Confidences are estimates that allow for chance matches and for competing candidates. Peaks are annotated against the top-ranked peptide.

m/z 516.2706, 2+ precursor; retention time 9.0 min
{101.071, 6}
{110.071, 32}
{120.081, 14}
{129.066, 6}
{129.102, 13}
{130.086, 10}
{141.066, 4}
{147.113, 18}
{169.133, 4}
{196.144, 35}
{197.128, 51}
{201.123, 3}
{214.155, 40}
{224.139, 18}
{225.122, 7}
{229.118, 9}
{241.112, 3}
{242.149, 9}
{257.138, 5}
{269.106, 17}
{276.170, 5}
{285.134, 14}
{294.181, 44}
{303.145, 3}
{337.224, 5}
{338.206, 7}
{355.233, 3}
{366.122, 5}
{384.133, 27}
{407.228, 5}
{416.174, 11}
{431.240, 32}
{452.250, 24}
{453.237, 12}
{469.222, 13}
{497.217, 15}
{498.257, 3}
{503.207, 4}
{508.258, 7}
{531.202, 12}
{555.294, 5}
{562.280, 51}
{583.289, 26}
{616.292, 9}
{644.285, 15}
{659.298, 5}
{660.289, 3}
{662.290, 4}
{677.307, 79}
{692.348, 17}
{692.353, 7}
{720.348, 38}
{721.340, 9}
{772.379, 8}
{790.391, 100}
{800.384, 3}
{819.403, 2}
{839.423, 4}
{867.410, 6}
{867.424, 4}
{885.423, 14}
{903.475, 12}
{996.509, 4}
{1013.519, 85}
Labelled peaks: 101.071: a1, 110.071: immonium H, 120.081: immonium F, 129.102: y1-H2O, 130.086: y1-NH3, 147.113: y1, 201.123: internal LD-CO, 214.155: a2, 224.139: b2-H2O, 225.122: b2-NH3, 229.118: internal LD, 241.112: internal MH-CO, 242.149: b2, 257.138: internal HF-CO, 269.106: internal MH, 276.170: y2-H2O, 285.134: internal HF, 294.181: y2, 337.224: b3-H2O, 338.206: b3-NH3, 355.233: b3, 384.133: internal DMH, 416.174: internal MHF, 431.240: y3, 453.237: b4-NH3, 497.217: internal LDMH, 531.202: internal DMHF, 562.280: y4, 583.289: b5-H2O, 659.298: y5-H2O, 677.307: y5, 720.348: b6-H2O, 772.379: y6-H2O, 790.391: y6, 867.424: b7-H2O, 885.423: b7, 903.475: y7
Best match: QLLDMHFK [confident, 99%]
PTMs: none
Elemental formula: C47H74N12O12S
Calculated monoisotopic mass: 1030.5270 Da
Explained intensity: 68%
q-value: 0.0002
Precursor neutral mass: 1030.527 Da

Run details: The sample was digested using trypsin. MS used: Orbitrap Fusion Lumos.